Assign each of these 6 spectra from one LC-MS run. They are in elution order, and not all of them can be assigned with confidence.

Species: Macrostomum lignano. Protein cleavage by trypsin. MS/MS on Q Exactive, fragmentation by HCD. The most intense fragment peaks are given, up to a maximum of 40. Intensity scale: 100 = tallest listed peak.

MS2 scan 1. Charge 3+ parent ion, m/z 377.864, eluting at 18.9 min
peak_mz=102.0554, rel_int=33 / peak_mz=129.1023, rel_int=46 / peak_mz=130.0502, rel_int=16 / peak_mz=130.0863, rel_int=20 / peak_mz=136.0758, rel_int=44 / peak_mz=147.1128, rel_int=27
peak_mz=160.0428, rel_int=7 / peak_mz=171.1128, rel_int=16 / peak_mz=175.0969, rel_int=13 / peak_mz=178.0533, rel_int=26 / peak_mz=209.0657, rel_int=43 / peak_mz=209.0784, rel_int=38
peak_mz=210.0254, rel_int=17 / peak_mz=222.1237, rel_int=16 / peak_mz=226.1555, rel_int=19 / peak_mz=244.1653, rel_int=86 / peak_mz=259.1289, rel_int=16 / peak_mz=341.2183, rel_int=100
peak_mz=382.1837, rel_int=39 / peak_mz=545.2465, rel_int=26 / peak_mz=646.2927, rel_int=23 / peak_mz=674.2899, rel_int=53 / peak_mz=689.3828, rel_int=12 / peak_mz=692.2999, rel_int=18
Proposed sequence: ENRYEVPPK
Estimated confidence: strong
Ions assigned:
peak_mz=102.0554, rel_int=33, ion=a1 / peak_mz=129.1023, rel_int=46, ion=y1-H2O / peak_mz=130.0502, rel_int=16, ion=unknown / peak_mz=130.0863, rel_int=20, ion=y1-NH3 / peak_mz=136.0758, rel_int=44, ion=imm Y / peak_mz=147.1128, rel_int=27, ion=y1
peak_mz=160.0428, rel_int=7, ion=unknown / peak_mz=171.1128, rel_int=16, ion=y3^2+ / peak_mz=175.0969, rel_int=13, ion=unknown / peak_mz=178.0533, rel_int=26, ion=unknown / peak_mz=209.0657, rel_int=43, ion=unknown / peak_mz=209.0784, rel_int=38, ion=unknown
peak_mz=210.0254, rel_int=17, ion=unknown / peak_mz=222.1237, rel_int=16, ion=unknown / peak_mz=226.1555, rel_int=19, ion=y2-H2O / peak_mz=244.1653, rel_int=86, ion=y2 / peak_mz=259.1289, rel_int=16, ion=unknown / peak_mz=341.2183, rel_int=100, ion=y3
peak_mz=382.1837, rel_int=39, ion=b3-H2O / peak_mz=545.2465, rel_int=26, ion=b4-H2O / peak_mz=646.2927, rel_int=23, ion=unknown / peak_mz=674.2899, rel_int=53, ion=b5-H2O / peak_mz=689.3828, rel_int=12, ion=unknown / peak_mz=692.2999, rel_int=18, ion=b5

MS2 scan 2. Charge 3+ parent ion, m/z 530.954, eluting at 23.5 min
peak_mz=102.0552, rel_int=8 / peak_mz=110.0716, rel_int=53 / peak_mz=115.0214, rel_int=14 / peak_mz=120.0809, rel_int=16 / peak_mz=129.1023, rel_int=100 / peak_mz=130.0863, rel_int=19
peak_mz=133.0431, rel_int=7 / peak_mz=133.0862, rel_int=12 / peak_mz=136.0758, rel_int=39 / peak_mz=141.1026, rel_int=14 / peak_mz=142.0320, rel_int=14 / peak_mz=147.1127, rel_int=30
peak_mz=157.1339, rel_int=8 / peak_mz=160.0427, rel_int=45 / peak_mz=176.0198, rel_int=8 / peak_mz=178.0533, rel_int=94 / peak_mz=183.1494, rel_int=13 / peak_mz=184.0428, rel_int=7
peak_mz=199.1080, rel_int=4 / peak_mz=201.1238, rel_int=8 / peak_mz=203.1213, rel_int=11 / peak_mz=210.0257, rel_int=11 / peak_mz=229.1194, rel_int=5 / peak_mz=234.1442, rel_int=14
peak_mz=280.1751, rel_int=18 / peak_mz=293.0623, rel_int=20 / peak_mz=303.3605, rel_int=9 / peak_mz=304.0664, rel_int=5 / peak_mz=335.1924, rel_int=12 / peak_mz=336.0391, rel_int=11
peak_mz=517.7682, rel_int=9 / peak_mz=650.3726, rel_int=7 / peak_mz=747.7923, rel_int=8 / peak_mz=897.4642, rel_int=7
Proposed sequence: KVESLHYQSIATSK
Estimated confidence: strong
Ions assigned:
peak_mz=102.0552, rel_int=8, ion=imm E / peak_mz=110.0716, rel_int=53, ion=imm H / peak_mz=115.0214, rel_int=14, ion=unknown / peak_mz=120.0809, rel_int=16, ion=unknown / peak_mz=129.1023, rel_int=100, ion=y1-H2O / peak_mz=130.0863, rel_int=19, ion=y1-NH3
peak_mz=133.0431, rel_int=7, ion=unknown / peak_mz=133.0862, rel_int=12, ion=unknown / peak_mz=136.0758, rel_int=39, ion=imm Y / peak_mz=141.1026, rel_int=14, ion=unknown / peak_mz=142.0320, rel_int=14, ion=unknown / peak_mz=147.1127, rel_int=30, ion=y1
peak_mz=157.1339, rel_int=8, ion=unknown / peak_mz=160.0427, rel_int=45, ion=unknown / peak_mz=176.0198, rel_int=8, ion=unknown / peak_mz=178.0533, rel_int=94, ion=unknown / peak_mz=183.1494, rel_int=13, ion=unknown / peak_mz=184.0428, rel_int=7, ion=unknown
peak_mz=199.1080, rel_int=4, ion=unknown / peak_mz=201.1238, rel_int=8, ion=unknown / peak_mz=203.1213, rel_int=11, ion=unknown / peak_mz=210.0257, rel_int=11, ion=unknown / peak_mz=229.1194, rel_int=5, ion=unknown / peak_mz=234.1442, rel_int=14, ion=y2
peak_mz=280.1751, rel_int=18, ion=unknown / peak_mz=293.0623, rel_int=20, ion=unknown / peak_mz=303.3605, rel_int=9, ion=unknown / peak_mz=304.0664, rel_int=5, ion=unknown / peak_mz=335.1924, rel_int=12, ion=y3 / peak_mz=336.0391, rel_int=11, ion=unknown
peak_mz=517.7682, rel_int=9, ion=y9^2+ / peak_mz=650.3726, rel_int=7, ion=unknown / peak_mz=747.7923, rel_int=8, ion=unknown / peak_mz=897.4642, rel_int=7, ion=y8

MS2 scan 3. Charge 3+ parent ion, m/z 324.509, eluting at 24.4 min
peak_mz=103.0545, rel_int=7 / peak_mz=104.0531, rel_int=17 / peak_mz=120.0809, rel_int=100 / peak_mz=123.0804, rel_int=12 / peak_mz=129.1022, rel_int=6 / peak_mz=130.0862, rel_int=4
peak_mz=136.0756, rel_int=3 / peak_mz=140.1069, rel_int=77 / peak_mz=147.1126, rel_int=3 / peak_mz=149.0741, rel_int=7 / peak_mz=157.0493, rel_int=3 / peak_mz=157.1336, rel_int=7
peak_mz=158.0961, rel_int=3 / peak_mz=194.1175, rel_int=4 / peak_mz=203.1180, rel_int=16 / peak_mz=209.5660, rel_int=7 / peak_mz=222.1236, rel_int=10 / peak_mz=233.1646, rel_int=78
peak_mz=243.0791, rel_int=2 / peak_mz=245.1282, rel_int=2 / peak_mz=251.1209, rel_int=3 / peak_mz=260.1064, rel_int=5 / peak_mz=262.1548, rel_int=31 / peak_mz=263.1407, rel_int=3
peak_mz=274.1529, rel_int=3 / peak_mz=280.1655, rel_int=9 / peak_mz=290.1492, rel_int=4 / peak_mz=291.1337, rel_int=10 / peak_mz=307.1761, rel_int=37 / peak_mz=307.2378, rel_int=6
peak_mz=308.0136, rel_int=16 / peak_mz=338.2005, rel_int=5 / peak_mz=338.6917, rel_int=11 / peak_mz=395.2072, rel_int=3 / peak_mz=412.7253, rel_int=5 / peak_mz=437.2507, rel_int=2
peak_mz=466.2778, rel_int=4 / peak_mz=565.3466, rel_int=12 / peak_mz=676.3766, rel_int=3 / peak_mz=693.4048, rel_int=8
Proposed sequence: FMQVRYK
Estimated confidence: strong
Ions assigned:
peak_mz=103.0545, rel_int=7, ion=unknown / peak_mz=104.0531, rel_int=17, ion=imm M / peak_mz=120.0809, rel_int=100, ion=imm F / peak_mz=123.0804, rel_int=12, ion=unknown / peak_mz=129.1022, rel_int=6, ion=y1-H2O / peak_mz=130.0862, rel_int=4, ion=y1-NH3
peak_mz=136.0756, rel_int=3, ion=imm Y / peak_mz=140.1069, rel_int=77, ion=unknown / peak_mz=147.1126, rel_int=3, ion=y1 / peak_mz=149.0741, rel_int=7, ion=unknown / peak_mz=157.0493, rel_int=3, ion=unknown / peak_mz=157.1336, rel_int=7, ion=unknown
peak_mz=158.0961, rel_int=3, ion=unknown / peak_mz=194.1175, rel_int=4, ion=unknown / peak_mz=203.1180, rel_int=16, ion=unknown / peak_mz=209.5660, rel_int=7, ion=unknown / peak_mz=222.1236, rel_int=10, ion=unknown / peak_mz=233.1646, rel_int=78, ion=unknown
peak_mz=243.0791, rel_int=2, ion=unknown / peak_mz=245.1282, rel_int=2, ion=unknown / peak_mz=251.1209, rel_int=3, ion=a2 / peak_mz=260.1064, rel_int=5, ion=unknown / peak_mz=262.1548, rel_int=31, ion=unknown / peak_mz=263.1407, rel_int=3, ion=unknown
peak_mz=274.1529, rel_int=3, ion=unknown / peak_mz=280.1655, rel_int=9, ion=unknown / peak_mz=290.1492, rel_int=4, ion=unknown / peak_mz=291.1337, rel_int=10, ion=unknown / peak_mz=307.1761, rel_int=37, ion=unknown / peak_mz=307.2378, rel_int=6, ion=unknown
peak_mz=308.0136, rel_int=16, ion=unknown / peak_mz=338.2005, rel_int=5, ion=unknown / peak_mz=338.6917, rel_int=11, ion=y5-NH3^2+ / peak_mz=395.2072, rel_int=3, ion=unknown / peak_mz=412.7253, rel_int=5, ion=y6^2+ / peak_mz=437.2507, rel_int=2, ion=unknown
peak_mz=466.2778, rel_int=4, ion=y3 / peak_mz=565.3466, rel_int=12, ion=y4 / peak_mz=676.3766, rel_int=3, ion=y5-NH3 / peak_mz=693.4048, rel_int=8, ion=y5

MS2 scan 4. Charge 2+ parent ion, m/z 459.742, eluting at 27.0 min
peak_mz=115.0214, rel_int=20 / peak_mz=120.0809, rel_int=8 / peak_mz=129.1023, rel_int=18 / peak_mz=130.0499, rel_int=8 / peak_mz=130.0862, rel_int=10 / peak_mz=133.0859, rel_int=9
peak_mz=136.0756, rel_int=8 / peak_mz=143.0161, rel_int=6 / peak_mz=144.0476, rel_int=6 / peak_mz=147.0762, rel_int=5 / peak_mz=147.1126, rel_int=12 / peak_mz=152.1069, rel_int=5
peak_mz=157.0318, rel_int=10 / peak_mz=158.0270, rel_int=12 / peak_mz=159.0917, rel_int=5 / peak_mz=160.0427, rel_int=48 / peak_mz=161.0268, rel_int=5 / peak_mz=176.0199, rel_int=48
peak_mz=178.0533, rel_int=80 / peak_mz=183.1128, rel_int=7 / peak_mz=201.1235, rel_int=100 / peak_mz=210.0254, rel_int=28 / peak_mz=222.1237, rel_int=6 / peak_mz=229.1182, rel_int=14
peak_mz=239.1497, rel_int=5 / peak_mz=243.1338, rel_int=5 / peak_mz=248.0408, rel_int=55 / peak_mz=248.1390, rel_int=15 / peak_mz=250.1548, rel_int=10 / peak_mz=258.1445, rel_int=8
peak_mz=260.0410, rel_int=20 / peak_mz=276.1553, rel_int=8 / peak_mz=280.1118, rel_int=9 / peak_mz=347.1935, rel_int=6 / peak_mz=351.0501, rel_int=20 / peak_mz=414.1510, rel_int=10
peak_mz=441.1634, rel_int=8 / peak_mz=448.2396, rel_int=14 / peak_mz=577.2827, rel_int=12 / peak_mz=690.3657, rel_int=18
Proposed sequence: DLLETAEK
Estimated confidence: very strong
Ions assigned:
peak_mz=115.0214, rel_int=20, ion=unknown / peak_mz=120.0809, rel_int=8, ion=unknown / peak_mz=129.1023, rel_int=18, ion=y1-H2O / peak_mz=130.0499, rel_int=8, ion=unknown / peak_mz=130.0862, rel_int=10, ion=y1-NH3 / peak_mz=133.0859, rel_int=9, ion=unknown
peak_mz=136.0756, rel_int=8, ion=unknown / peak_mz=143.0161, rel_int=6, ion=unknown / peak_mz=144.0476, rel_int=6, ion=unknown / peak_mz=147.0762, rel_int=5, ion=unknown / peak_mz=147.1126, rel_int=12, ion=y1 / peak_mz=152.1069, rel_int=5, ion=unknown
peak_mz=157.0318, rel_int=10, ion=unknown / peak_mz=158.0270, rel_int=12, ion=unknown / peak_mz=159.0917, rel_int=5, ion=unknown / peak_mz=160.0427, rel_int=48, ion=unknown / peak_mz=161.0268, rel_int=5, ion=unknown / peak_mz=176.0199, rel_int=48, ion=unknown
peak_mz=178.0533, rel_int=80, ion=unknown / peak_mz=183.1128, rel_int=7, ion=unknown / peak_mz=201.1235, rel_int=100, ion=a2 / peak_mz=210.0254, rel_int=28, ion=unknown / peak_mz=222.1237, rel_int=6, ion=unknown / peak_mz=229.1182, rel_int=14, ion=b2
peak_mz=239.1497, rel_int=5, ion=unknown / peak_mz=243.1338, rel_int=5, ion=unknown / peak_mz=248.0408, rel_int=55, ion=unknown / peak_mz=248.1390, rel_int=15, ion=unknown / peak_mz=250.1548, rel_int=10, ion=unknown / peak_mz=258.1445, rel_int=8, ion=y2-H2O
peak_mz=260.0410, rel_int=20, ion=unknown / peak_mz=276.1553, rel_int=8, ion=y2 / peak_mz=280.1118, rel_int=9, ion=unknown / peak_mz=347.1935, rel_int=6, ion=y3 / peak_mz=351.0501, rel_int=20, ion=unknown / peak_mz=414.1510, rel_int=10, ion=unknown
peak_mz=441.1634, rel_int=8, ion=unknown / peak_mz=448.2396, rel_int=14, ion=y4 / peak_mz=577.2827, rel_int=12, ion=y5 / peak_mz=690.3657, rel_int=18, ion=y6

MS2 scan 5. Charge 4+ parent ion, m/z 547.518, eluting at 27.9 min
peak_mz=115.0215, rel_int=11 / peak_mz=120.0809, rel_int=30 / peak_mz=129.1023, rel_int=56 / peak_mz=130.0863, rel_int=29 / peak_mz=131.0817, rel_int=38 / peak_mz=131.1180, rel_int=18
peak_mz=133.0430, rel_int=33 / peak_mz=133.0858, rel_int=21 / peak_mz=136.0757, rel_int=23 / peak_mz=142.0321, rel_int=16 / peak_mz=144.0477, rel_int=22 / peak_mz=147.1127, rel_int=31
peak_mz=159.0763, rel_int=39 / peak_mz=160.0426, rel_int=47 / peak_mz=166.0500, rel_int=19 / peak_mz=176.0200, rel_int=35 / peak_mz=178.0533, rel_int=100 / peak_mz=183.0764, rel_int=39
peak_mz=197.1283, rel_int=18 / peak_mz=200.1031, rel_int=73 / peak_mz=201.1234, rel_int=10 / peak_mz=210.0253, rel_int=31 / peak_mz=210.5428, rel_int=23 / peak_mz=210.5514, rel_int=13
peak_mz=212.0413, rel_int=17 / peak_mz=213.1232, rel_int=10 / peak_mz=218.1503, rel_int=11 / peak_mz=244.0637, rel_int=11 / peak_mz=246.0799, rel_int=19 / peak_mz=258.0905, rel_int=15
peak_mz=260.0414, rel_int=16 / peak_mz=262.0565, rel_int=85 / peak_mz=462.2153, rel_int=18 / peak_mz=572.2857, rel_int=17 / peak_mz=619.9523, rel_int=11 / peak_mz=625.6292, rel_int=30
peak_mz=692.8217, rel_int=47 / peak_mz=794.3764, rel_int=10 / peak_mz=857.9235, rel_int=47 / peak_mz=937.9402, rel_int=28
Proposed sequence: unassigned

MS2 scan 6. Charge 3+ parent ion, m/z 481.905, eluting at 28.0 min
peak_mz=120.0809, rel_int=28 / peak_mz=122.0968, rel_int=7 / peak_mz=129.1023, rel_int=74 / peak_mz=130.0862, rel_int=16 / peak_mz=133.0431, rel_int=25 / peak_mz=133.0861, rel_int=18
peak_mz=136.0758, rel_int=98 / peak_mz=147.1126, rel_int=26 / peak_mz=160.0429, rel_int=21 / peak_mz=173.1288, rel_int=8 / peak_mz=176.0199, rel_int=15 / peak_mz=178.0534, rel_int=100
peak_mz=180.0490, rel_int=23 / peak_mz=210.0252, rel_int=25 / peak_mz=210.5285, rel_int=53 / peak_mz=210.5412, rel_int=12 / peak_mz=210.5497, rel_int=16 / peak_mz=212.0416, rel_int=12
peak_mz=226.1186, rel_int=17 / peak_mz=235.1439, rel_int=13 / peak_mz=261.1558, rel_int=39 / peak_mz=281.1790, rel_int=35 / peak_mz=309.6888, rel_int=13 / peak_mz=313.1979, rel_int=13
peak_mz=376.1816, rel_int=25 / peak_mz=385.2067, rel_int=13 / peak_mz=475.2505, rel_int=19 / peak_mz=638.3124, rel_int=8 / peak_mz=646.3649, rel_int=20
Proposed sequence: GVRYLGC(cam)YVDNK
Estimated confidence: very strong
Ions assigned:
peak_mz=120.0809, rel_int=28, ion=unknown / peak_mz=122.0968, rel_int=7, ion=unknown / peak_mz=129.1023, rel_int=74, ion=a2 / peak_mz=130.0862, rel_int=16, ion=y1-NH3 / peak_mz=133.0431, rel_int=25, ion=imm C(cam) / peak_mz=133.0861, rel_int=18, ion=unknown
peak_mz=136.0758, rel_int=98, ion=imm Y / peak_mz=147.1126, rel_int=26, ion=y1 / peak_mz=160.0429, rel_int=21, ion=unknown / peak_mz=173.1288, rel_int=8, ion=unknown / peak_mz=176.0199, rel_int=15, ion=unknown / peak_mz=178.0534, rel_int=100, ion=unknown
peak_mz=180.0490, rel_int=23, ion=unknown / peak_mz=210.0252, rel_int=25, ion=unknown / peak_mz=210.5285, rel_int=53, ion=unknown / peak_mz=210.5412, rel_int=12, ion=unknown / peak_mz=210.5497, rel_int=16, ion=unknown / peak_mz=212.0416, rel_int=12, ion=unknown
peak_mz=226.1186, rel_int=17, ion=unknown / peak_mz=235.1439, rel_int=13, ion=unknown / peak_mz=261.1558, rel_int=39, ion=y2 / peak_mz=281.1790, rel_int=35, ion=unknown / peak_mz=309.6888, rel_int=13, ion=unknown / peak_mz=313.1979, rel_int=13, ion=b3
peak_mz=376.1816, rel_int=25, ion=y3 / peak_mz=385.2067, rel_int=13, ion=unknown / peak_mz=475.2505, rel_int=19, ion=y4 / peak_mz=638.3124, rel_int=8, ion=y5 / peak_mz=646.3649, rel_int=20, ion=b6